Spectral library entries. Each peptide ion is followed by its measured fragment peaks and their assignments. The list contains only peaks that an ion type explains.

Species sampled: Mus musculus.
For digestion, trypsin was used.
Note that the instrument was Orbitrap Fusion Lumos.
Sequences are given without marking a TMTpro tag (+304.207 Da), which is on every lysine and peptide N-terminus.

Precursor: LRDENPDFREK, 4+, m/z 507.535
120.079; 8 imm(F)
213.087; 4 int(PD)
305.214; 11 intact tag
418.299; 6 b1
451.320; 11 y1
557.374; 3 b2-NH3
580.363; 10 y2
672.401; 7 b3-NH3
689.427; 5 b3
719.440; 4 y3-NH3
790.475; 3 a4
801.444; 4 b4-NH3
818.470; 8 b4
883.533; 100 y4
915.484; 4 b5-NH3
932.513; 13 b5
1014.063; 13 precursor++
1095.613; 5 y6
1144.594; 65 b7
Certainty: 0.99